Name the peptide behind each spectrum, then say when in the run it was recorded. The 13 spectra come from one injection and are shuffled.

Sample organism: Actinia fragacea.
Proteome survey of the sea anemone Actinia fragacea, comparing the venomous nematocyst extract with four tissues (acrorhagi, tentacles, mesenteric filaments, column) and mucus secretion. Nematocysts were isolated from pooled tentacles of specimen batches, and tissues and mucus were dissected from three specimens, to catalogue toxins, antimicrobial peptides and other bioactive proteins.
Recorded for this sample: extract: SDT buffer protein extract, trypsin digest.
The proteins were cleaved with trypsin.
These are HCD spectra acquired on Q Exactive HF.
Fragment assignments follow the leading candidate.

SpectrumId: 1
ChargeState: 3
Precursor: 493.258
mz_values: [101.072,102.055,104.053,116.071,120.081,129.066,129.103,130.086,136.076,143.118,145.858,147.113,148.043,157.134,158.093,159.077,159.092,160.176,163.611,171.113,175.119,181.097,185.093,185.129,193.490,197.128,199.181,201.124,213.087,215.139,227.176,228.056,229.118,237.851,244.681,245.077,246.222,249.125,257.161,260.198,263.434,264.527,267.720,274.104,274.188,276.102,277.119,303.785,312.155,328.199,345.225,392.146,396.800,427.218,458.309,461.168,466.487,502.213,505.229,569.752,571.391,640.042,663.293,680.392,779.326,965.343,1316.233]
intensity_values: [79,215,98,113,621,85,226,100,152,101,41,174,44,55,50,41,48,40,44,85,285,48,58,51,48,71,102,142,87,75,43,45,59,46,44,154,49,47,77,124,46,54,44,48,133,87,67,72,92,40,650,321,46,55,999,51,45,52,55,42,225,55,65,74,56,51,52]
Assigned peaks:
458.309,y4
345.225,y3
120.081,imm F
392.146,b3
175.119,y1
571.391,y5
102.055,imm E
245.077,int. ED
201.124,int. LS
274.188,y2
199.181,int. IL-CO
143.118,int. AV-CO
171.113,int. AV
257.161,y2-NH3
277.119,b2
663.293,b6
229.118,int. DL
505.229,b4
157.134,int. LA-CO
185.129,int. LA
158.093,y1-NH3
274.104,int. SAD
249.125,a2
227.176,int. IL
159.077,int. SA
328.199,y3-NH3
Rank 1: FEDLSADEILAVR (99%)
Elution time: 64.3 minutes

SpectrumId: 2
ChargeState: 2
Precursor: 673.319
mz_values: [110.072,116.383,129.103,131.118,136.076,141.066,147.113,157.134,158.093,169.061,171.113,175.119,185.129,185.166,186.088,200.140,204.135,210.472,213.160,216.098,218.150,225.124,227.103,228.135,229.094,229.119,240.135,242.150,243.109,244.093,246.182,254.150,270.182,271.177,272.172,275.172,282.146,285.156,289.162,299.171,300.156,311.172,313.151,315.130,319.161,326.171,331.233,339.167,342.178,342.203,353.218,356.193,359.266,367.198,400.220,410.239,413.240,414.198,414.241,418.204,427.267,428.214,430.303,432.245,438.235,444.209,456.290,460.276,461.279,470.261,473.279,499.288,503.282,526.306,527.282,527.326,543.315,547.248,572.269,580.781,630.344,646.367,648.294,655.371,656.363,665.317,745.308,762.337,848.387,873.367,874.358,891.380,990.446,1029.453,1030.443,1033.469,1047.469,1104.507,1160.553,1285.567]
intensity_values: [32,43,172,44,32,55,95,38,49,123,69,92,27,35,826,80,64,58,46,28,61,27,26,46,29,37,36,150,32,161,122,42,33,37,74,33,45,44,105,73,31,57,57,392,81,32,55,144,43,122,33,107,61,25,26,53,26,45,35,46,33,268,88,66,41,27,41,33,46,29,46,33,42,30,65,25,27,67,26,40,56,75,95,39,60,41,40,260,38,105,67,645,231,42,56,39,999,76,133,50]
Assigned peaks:
1047.469,y9
186.088,b2
891.380,y7
762.337,y6
990.446,y8
244.093,int. EN
339.167,b4-NH3
1160.553,y10
169.061,b2-NH3
356.193,b4
289.162,y2
873.367,y7-H2O
648.294,y5
175.119,y1
200.140,int. NI-CO
299.171,b3
171.113,int. IG
547.248,y4
874.358,y7-NH3
1030.443,y9-NH3
158.093,a2
418.204,y3
228.135,int. NI
282.146,b3-NH3
285.156,int. NIG
1029.453,y9-H2O
438.235,b5-NH3
745.308,y6-NH3
580.781,y10(2+)
271.177,a3
229.119,int. VE
270.182,int. IGV
216.098,int. NT
444.209,int. VENT
572.269,y10-NH3(2+)
Rank 1: ANIGVENTEENR (99%)
Elution time: 18.2 minutes

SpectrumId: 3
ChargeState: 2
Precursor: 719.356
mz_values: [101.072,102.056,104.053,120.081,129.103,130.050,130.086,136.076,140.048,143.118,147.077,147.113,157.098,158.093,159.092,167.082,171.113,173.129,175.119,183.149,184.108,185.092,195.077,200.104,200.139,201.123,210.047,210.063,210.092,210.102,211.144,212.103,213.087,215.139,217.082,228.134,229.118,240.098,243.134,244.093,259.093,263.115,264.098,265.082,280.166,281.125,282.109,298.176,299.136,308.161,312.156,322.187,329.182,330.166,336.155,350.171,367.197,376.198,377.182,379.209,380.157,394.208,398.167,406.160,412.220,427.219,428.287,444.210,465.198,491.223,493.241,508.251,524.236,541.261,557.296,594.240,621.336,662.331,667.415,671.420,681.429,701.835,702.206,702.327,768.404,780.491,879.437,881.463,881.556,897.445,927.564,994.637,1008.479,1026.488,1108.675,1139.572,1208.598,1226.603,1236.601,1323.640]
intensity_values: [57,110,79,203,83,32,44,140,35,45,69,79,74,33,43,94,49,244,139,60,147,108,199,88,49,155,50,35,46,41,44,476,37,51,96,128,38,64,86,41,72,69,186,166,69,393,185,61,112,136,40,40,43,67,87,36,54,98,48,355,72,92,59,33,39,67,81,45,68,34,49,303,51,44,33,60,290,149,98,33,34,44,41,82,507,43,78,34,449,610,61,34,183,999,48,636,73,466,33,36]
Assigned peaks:
1026.488,y8
1139.572,y9
897.445,y7
768.404,y6
212.103,b2
1226.603,y10
281.125,b3-H2O
379.209,y3
508.251,y4
621.336,y5
173.129,int. SL-CO
120.081,imm F
195.077,b2-NH3
282.109,b3-NH3
1008.479,y8-H2O
201.123,int. SL
662.331,y11(2+)
184.108,a2
175.119,y1
299.136,b3
102.056,imm E
185.092,int. PS
167.082,int. PS-H2O
394.208,b4-H2O
243.134,int. LE
879.437,y7-H2O
157.098,int. PS-CO
1208.598,y10-H2O
259.093,int. EE
280.166,int. PSL-H2O
330.166,int. SLE
427.219,int. PSLE
298.176,int. PSL
215.139,int. LE-CO
524.236,b5-NH3
541.261,b5
312.156,int. SLE-H2O
322.187,y2
412.220,b4
491.223,y4-NH3
158.093,y1-NH3
406.160,int. EEF
Rank 1: NPSLEEFIEGFR (99%)
Elution time: 74.8 minutes

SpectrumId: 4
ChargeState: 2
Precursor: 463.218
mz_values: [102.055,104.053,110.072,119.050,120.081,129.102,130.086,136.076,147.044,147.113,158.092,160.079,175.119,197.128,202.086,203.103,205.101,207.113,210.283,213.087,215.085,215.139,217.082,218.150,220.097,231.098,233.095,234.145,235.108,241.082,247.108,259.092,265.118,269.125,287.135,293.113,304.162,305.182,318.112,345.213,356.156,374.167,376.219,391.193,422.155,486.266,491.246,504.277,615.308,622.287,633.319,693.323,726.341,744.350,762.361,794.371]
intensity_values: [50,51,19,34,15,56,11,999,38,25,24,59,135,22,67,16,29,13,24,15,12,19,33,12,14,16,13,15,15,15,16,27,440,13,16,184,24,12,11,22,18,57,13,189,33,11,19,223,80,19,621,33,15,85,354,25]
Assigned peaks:
136.076,imm Y
633.319,y5
265.118,a2
762.361,y6
504.277,y4
391.193,y3
293.113,b2
175.119,y1
744.350,y6-H2O
615.308,y5-H2O
374.167,y3-NH3
102.055,imm E
422.155,b3
217.082,int. SE
259.092,int. EE
158.092,y1-NH3
304.162,y2
287.135,y2-NH3
231.098,int. EE-CO
241.082,int. EE-H2O
486.266,y4-H2O
Rank 1: YEEISER (99%)
Elution time: 15.1 minutes

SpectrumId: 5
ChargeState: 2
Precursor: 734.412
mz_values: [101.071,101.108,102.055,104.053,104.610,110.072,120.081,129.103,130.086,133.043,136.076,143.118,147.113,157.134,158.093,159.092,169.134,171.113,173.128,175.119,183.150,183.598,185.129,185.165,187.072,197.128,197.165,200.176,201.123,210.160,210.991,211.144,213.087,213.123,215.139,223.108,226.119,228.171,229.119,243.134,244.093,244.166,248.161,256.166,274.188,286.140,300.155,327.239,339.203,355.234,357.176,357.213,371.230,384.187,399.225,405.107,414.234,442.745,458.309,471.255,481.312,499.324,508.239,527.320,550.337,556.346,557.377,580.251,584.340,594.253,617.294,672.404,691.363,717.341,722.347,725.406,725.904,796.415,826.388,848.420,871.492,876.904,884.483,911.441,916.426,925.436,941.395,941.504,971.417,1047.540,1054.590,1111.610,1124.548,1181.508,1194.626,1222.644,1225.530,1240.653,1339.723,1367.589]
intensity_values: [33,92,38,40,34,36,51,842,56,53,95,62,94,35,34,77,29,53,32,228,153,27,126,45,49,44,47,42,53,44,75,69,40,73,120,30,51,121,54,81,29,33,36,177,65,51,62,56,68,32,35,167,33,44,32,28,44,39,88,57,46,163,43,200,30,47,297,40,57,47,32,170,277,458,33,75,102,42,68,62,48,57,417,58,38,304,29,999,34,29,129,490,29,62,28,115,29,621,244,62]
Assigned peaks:
941.504,y9
1240.653,y12
1111.610,y11
884.483,y8
557.377,y5
1339.723,y13
175.119,y1
527.320,b5
672.404,y6
357.213,b3
499.324,a5
1054.590,y10
185.129,int. AI
228.171,b2
1222.644,y12-H2O
725.904,precursor-NH3(2+)
101.108,a1
458.309,y4
725.406,precursor-H2O(2+)
211.144,b2-NH3
339.203,b3-H2O
274.188,y2
143.118,int. GL-CO
300.155,int. EGL
911.441,b9
584.340,b6
471.255,y9(2+)
229.119,int. VE
171.113,int. GL
201.123,int. VE-CO
286.140,int. VEG
187.072,int. EG
556.346,a6
414.234,b4
210.160,b2-H2O
796.415,b8
200.176,a2
213.087,int. PD
442.745,y8(2+)
102.055,imm E
357.176,int. EGLG
157.134,int. AI-CO
158.093,y1-NH3
399.225,int. VEGL
1194.626,b12
Rank 1: KVEGLGPDDVAIVR (99%)
Elution time: 39.9 minutes

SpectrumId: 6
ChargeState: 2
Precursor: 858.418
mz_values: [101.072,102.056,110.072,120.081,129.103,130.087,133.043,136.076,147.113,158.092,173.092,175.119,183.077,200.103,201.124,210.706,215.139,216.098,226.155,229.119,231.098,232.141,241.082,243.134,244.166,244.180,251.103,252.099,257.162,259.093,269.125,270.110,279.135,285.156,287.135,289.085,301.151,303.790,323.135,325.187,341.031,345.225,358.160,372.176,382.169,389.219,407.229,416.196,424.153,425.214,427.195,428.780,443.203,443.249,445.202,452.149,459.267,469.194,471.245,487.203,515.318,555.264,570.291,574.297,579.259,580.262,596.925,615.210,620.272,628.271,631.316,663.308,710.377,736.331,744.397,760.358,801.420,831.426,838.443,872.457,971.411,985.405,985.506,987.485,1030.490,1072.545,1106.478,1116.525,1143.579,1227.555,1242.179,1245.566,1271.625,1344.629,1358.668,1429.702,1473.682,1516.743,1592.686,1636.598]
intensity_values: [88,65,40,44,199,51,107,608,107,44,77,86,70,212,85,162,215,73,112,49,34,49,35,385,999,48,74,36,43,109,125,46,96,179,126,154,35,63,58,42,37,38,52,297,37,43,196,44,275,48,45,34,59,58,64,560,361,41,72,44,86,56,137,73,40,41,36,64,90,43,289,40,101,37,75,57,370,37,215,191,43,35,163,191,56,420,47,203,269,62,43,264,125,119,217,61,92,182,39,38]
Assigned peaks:
136.076,imm Y
1072.545,y10
1143.579,y11
1358.668,y13
838.443,y8
200.103,b2
1516.743,y15
985.506,y9
287.135,b3
1271.625,y12
269.125,b3-H2O
710.377,y6
101.072,imm Q
175.119,y1
183.077,b2-NH3
445.202,b5
1429.702,y14
425.214,y3
270.110,b3-NH3
427.195,b5-H2O
120.081,imm F
158.092,y1-NH3
Rank 1: AQSASQASFGATLASYR (90%)
Elution time: 45.6 minutes

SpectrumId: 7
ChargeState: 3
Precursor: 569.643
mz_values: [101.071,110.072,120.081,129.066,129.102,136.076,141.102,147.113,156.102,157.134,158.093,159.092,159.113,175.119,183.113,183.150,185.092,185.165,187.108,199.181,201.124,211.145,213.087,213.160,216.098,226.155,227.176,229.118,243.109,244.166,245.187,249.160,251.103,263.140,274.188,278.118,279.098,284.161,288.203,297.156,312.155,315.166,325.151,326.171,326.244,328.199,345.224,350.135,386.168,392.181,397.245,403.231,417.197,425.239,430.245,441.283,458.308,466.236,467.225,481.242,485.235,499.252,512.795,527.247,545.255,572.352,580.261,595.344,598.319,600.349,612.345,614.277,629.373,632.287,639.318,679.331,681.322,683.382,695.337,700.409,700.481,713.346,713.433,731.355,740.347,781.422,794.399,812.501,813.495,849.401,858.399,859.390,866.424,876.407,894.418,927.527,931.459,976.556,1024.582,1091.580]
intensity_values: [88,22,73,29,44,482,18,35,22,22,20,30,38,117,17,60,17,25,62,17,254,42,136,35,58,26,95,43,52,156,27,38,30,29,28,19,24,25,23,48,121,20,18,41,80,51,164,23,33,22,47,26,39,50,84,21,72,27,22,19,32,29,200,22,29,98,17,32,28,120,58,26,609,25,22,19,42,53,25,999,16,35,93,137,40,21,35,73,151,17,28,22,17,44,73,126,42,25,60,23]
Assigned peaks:
700.409,y7
629.373,y6
136.076,imm Y
201.124,int. LD-CO
345.224,y3
813.495,y8
731.355,b7
175.119,y1
572.352,y5
101.071,imm Q
894.418,b8
458.308,y4
187.108,b2
216.098,int. SQ
612.345,y6-NH3
683.382,y7-NH3
243.109,int. AGN
328.199,y3-NH3
297.156,b3-H2O
876.407,b8-H2O
229.118,int. LD
417.197,int. STLD
159.113,a2
713.346,b7-H2O
485.235,b5-H2O
251.103,int. DY-CO
129.066,int. AG
598.319,b6-H2O
976.556,y9
279.098,int. DY
1091.580,y10
288.203,y2
392.181,int. LDY
441.283,y4-NH3
315.166,b3
158.093,y1-NH3
866.424,a8
Rank 1: VSQSTLDYIAGNLGLR (99%)
Elution time: 71.6 minutes

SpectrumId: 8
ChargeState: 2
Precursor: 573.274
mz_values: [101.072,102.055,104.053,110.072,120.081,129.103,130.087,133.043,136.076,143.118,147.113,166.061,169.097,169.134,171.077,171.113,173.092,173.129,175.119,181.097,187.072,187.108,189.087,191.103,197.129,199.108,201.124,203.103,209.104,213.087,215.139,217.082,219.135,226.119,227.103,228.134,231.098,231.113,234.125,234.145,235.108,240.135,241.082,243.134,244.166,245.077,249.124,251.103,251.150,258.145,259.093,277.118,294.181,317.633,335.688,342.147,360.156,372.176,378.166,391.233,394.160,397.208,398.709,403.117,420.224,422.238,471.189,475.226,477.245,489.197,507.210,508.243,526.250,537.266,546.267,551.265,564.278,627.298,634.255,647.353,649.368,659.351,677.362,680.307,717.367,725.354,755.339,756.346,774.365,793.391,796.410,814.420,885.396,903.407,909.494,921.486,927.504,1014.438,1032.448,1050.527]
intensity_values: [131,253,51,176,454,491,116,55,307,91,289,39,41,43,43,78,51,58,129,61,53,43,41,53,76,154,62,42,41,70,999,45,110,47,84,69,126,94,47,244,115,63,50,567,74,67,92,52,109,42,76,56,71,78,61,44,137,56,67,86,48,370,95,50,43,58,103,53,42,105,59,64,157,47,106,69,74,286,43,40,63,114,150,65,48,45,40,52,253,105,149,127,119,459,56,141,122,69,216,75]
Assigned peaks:
215.139,a2
243.134,b2
129.103,y1-H2O
903.407,y7
120.081,imm F
397.208,y3
136.076,imm Y
147.113,y1
627.298,y5
774.365,y6
102.055,imm E
234.145,y2
1032.448,y8
526.250,y4
360.156,int. EFT-H2O
231.098,int. TE
885.396,y7-H2O
130.087,y1-NH3
231.113,int. FT-H2O
249.124,int. FT
259.093,int. EE
213.087,int. TE-H2O
1014.438,y8-H2O
378.166,int. EFT
508.243,y4-H2O
507.210,int. EEFT
277.118,int. EF
372.176,b3
251.103,int. YS
241.082,int. EE-H2O
394.160,int. TEY
203.103,int. TE-CO
Rank 1: LEEFTEYSK (99%)
Elution time: 32.2 minutes

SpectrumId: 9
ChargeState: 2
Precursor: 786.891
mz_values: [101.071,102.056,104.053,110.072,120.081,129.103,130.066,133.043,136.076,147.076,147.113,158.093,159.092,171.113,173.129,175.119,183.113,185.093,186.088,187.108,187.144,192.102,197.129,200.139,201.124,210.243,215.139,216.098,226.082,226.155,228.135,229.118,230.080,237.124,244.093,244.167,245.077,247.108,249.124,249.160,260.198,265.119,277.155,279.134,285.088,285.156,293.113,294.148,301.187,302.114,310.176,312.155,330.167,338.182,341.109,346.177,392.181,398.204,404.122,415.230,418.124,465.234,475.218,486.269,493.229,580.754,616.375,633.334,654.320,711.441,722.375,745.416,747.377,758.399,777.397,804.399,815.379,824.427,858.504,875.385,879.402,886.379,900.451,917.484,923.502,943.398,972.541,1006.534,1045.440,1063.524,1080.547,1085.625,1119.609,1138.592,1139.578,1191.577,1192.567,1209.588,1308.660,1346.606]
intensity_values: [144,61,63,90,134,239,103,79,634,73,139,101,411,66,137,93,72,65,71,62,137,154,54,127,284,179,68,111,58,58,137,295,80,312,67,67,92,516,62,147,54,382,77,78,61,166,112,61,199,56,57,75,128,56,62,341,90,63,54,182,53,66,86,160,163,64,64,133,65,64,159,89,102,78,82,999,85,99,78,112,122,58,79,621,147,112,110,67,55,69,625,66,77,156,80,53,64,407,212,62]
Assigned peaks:
804.399,y8
136.076,imm Y
1080.547,y10
917.484,y9
247.108,b2-H2O
1209.588,y11
265.119,b2
346.177,b3-H2O
237.124,a2
229.118,int. VE
201.124,int. TV
129.103,y1-H2O
1308.660,y12
301.187,y3
415.230,y4
285.156,int. LGN
493.229,b4
486.269,y5
249.160,int. YL-CO
147.113,y1
173.129,int. TV-CO
120.081,imm F
633.334,y6
330.167,int. TVE
293.113,int. EY
747.377,y7
158.093,int. AN-CO
392.181,int. VEY
475.218,b4-H2O
900.451,y9-NH3
277.155,int. YL
312.155,int. TVE-H2O
183.113,int. TV-H2O
186.088,int. AN
1063.524,y10-NH3
244.167,y2
171.113,int. LG
465.234,a4
1192.567,y11-NH3
398.204,y4-NH3
102.056,imm E
226.155,y2-H2O
1191.577,y11-H2O
Rank 1: YTVEYLGNFANGPK (99%)
Elution time: 54.0 minutes

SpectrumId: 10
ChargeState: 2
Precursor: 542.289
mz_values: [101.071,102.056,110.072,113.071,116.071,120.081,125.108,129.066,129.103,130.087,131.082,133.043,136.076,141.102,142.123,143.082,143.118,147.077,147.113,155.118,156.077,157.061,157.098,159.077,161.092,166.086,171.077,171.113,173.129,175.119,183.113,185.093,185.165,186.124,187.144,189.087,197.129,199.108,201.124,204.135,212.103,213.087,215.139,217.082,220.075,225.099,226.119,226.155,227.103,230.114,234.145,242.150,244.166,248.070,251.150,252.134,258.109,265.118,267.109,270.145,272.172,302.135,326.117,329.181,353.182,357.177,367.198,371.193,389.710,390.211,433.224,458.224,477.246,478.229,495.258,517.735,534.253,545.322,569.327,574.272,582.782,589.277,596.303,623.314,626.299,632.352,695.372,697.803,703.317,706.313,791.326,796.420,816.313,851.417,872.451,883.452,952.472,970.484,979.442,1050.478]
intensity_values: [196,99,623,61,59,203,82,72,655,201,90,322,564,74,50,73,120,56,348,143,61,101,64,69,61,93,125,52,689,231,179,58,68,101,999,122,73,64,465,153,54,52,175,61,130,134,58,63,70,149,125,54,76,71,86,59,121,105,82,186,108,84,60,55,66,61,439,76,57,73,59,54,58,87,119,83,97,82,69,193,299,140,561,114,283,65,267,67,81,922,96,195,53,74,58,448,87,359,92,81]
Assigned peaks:
173.129,a2
129.103,y1-H2O
136.076,imm Y
596.303,y5
201.124,b2
883.452,y8
367.198,y3
970.484,y9
147.113,y1
695.372,y6
130.087,y1-NH3
101.071,imm Q
796.420,y7
270.145,b3-H2O
183.113,b2-H2O
204.135,y2
495.258,y4
186.124,y2-H2O
952.472,y9-H2O
478.229,y4-NH3
371.193,b4-H2O
433.224,y8-H2O(2+)
477.246,y4-H2O
389.710,y7-H2O(2+)
329.181,int. VTQ
Rank 1: LSSTVTQYGK (99%)
Elution time: 19.3 minutes

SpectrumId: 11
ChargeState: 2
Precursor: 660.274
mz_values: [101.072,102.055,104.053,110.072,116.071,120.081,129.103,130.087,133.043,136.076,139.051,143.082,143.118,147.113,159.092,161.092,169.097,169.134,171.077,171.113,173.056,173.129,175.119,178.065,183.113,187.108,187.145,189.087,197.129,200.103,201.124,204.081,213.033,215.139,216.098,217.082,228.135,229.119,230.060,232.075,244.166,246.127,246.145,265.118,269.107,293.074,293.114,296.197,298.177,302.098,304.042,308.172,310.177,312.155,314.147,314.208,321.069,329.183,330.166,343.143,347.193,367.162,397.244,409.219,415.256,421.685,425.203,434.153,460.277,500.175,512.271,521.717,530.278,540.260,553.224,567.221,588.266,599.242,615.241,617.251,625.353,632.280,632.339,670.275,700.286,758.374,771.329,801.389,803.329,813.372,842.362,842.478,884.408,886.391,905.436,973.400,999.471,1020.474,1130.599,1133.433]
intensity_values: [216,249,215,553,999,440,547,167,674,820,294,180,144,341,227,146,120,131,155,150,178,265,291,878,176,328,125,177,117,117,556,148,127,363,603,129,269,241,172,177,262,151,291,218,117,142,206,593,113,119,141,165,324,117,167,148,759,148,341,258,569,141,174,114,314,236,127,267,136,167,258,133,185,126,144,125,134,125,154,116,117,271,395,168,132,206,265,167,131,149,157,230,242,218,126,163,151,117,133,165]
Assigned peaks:
116.071,y1
321.069,b2
133.043,a1
110.072,imm H
187.108,y2
434.153,b3
421.685,b7(2+)
886.391,y8
104.053,imm M
500.175,int. HMC[Carbamidomethyl]A
1133.433,b9
308.172,int. GLH
973.400,b8
842.362,b7
615.241,y5
999.471,y9
293.074,a2
567.221,b9(2+)
169.097,y2-H2O
409.219,int. TGLH
Rank 1: C[Carbamidomethyl]C[Carbamidomethyl]LTGLHMC[Carbamidomethyl]AP (99%)
Elution time: 44.1 minutes

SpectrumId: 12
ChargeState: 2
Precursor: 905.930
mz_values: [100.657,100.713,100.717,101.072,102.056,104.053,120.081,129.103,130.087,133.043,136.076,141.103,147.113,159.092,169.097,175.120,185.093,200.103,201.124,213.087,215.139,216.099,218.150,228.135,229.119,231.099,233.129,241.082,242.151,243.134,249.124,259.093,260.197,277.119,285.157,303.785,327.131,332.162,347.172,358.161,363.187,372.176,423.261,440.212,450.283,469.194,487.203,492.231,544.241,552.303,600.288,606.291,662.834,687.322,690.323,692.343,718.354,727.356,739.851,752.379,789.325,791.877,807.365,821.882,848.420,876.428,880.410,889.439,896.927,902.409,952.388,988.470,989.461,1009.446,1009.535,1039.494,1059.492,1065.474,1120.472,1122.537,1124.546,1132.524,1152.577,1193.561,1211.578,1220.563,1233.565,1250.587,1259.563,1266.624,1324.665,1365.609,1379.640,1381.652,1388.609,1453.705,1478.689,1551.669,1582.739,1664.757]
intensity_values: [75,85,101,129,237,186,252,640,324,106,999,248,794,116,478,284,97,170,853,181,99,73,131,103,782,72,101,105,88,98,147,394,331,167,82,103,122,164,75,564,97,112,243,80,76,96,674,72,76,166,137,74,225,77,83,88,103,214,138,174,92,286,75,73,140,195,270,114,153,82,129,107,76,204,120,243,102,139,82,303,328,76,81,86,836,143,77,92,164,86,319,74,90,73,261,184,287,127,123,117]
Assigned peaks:
136.076,imm Y
201.124,a2
1211.578,y10
147.113,y1
229.119,b2
487.203,b4
129.103,y1-H2O
358.161,b3
259.093,int. EE
260.197,y2
1124.546,y9
130.087,y1-NH3
1324.665,y11
791.877,y13(2+)
1388.609,b12
423.261,y3
102.056,imm E
662.834,y11(2+)
727.356,y12(2+)
1453.705,y12
752.379,y6
552.303,y4
1259.563,b11
896.927,precursor-H2O(2+)
848.420,y14(2+)
600.288,b5
1551.669,b13
1582.739,y13
1664.757,b14
372.176,int. LEE
241.082,int. EE-H2O
718.354,y12-H2O(2+)
1059.492,b9
215.139,int. LE-CO
243.134,int. LE
469.194,b4-H2O
1193.561,y10-H2O
687.322,b6
606.291,y10(2+)
231.099,int. EE-CO
Rank 1: DLEELSDKEAEEYLK (99%)
Elution time: 55.3 minutes

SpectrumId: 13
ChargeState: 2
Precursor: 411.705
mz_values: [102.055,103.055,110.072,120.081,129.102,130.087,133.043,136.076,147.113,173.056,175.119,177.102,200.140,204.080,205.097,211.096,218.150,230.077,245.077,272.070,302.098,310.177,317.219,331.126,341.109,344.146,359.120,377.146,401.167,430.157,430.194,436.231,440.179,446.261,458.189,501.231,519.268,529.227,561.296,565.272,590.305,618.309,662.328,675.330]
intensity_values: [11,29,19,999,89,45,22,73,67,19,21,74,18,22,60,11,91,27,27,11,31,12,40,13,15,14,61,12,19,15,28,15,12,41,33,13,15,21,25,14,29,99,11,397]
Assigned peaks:
120.081,imm F
675.330,y7
618.309,y6
218.150,y2
129.102,y1-H2O
177.102,a2
147.113,y1
359.120,int. GGDE
205.097,b2
130.087,y1-NH3
446.261,y4
317.219,y3
302.098,int. GDE
230.077,int. GGD
245.077,int. DE
173.056,int. GD
401.167,int. GDEV
200.140,y2-H2O
344.146,int. DEV
377.146,b4
102.055,imm E
Rank 1: FGGDEVAK (99%)
Elution time: 14.8 minutes